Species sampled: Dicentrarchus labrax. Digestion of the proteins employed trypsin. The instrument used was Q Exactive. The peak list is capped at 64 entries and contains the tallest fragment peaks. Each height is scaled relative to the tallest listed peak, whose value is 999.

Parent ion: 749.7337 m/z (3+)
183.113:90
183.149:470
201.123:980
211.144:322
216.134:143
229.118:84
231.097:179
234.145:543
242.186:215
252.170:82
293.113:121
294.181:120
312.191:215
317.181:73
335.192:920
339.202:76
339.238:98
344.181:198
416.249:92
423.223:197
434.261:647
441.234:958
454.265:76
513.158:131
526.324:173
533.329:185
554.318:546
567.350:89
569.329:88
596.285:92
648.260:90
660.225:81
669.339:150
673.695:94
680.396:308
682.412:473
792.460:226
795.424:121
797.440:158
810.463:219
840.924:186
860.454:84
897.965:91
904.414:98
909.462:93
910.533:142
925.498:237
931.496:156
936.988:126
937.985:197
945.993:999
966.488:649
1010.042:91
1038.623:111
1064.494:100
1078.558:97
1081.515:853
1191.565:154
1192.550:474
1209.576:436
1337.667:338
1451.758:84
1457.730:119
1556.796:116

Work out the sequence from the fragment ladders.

Precursor record: m/z 749.7337 | charge 3+ | neutral mass 2246.179 Da.

The y series is read from the C-terminus and starts from water plus a proton (19.018):
y2 234.145: +215.127 = a mass that would fit K + S
y3 335.192: +101.047 = T
y4 434.261: +99.069 = V
y5 533.329: +99.068 = V
y6 680.396: +147.067 = F
y7 795.424: +115.028 = D
y8 909.462: +114.038 = N
y9 966.488: +57.026 = G
y10 1081.515: +115.027 = perhaps D
y11 1209.576: +128.061 = Q
y12 1337.667: +128.091 = K
Delta (MH+ - last y): 909.52 = a gap that this step does not resolve

b series, N-terminal residue first, counted from a proton (1.007):
b2 229.118: +228.111 = a mass that would fit D + L/I, or E + V, or M + P
b4 454.265: +225.147 = a mass that would fit K + P
b5 567.350: +113.085 = L/I
b7 797.440: +230.090 = a mass that would fit E + T, or M + V
b9 1038.623: +241.183 = a mass that would fit K + L/I

Joining the ladders at b 797.440 and y 1337.667: 113.09 = L/I

Combined: [gap 228.111][gap 225.147]L[gap 230.090]LKQ[gap 115.027]GNDFVVT[gap 215.127]. These steps give only the mass of each gap. L stands for leucine or isoleucine, which have the same mass.

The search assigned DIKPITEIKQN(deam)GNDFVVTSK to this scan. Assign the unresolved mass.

228.111: DI, 228.111 by calculation
225.147: KP, 225.148 by calculation
230.090: TE, 230.090 by calculation
115.027: N(deam), 115.027 by calculation
215.127: SK, 215.127 by calculation
Whole peptide: calculated 2246.179 Da, measured 2246.179.

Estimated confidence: confident
Annotation: 234.145 y2 +SK; 335.192 y3 +T; 434.261 y4 +V; 533.329 y5 +V; 680.396 y6 +F; 795.424 y7 +D; 909.462 y8 +N; 966.488 y9 +G; 1081.515 y10 +N(deam); 1209.576 y11 +Q; 1337.667 y12 +K; 669.339 y12^2; 840.924 y15^2 +TEI; 945.993 y17^2 +PI; 1010.042 y18^2 +K; 673.695 y18^3; 229.118 b2 +DI; 454.265 b4 +KP; 567.350 b5 +I; 797.440 b7 +TE; 1038.623 b9 +IK; 216.134 y2-H2O; 317.181 y3-H2O; 416.249 y4-H2O; 1064.494 y10-NH3; 1191.565 y11-H2O; 1192.550 y11-NH3; 596.285 y11-H2O^2; 936.988 y17-H2O^2; 339.202 b3-H2O; 201.123 a2; 183.149 internal PI-CO; 211.144 internal PI; 231.097 internal TE; 242.186 internal IK; 294.181 internal PIT-H2O; 312.191 internal PIT; 339.238 internal IKP; 344.181 internal ITE; 441.234 internal PITE; 554.318 internal PITEI; 682.412 internal PITEIK